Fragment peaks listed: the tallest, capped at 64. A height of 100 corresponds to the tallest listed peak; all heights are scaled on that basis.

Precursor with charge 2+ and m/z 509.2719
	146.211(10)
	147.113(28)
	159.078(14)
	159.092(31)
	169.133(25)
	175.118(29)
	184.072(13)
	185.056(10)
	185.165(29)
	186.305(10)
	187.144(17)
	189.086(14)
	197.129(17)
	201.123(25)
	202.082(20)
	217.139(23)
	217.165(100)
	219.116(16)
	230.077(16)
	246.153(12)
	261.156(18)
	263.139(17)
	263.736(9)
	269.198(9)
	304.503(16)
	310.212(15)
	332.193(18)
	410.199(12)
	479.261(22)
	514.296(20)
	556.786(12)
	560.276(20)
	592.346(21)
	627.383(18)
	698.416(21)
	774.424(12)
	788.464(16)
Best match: NDPVLFANK
Reliability: almost certain, 99%
Next best: n/a
Monoisotopic mass: 1016.5291 Da
Mass error: +0.1 ppm
Share of listed intensity explained: 24%
Cleavages seen: 6 of 8
Observed mass: 1016.529 Da
Annotated peaks: 147.113 = y1 | 261.156 = y2 | 332.193 = y3 | 479.261 = y4 | 592.346 = y5 | 788.464 = y7 | 230.077 = b2 | 202.082 = a2 | 310.212 = int PVL

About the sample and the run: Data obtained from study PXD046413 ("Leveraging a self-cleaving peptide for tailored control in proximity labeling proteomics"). This one is from Homo sapiens. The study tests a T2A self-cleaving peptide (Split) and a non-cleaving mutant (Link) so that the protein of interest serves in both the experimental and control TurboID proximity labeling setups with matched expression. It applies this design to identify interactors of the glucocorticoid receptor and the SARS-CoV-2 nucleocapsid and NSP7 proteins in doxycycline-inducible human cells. Sample conditions: material: cells; extract: streptavidin pull-down of biotinylated proteins. The peptides result from digestion with trypsin. The spectra were recorded on Q Exactive HF. These are deconvoluted peaks, so an ion of higher charge, the precursor included, can appear at its 1+ m/z.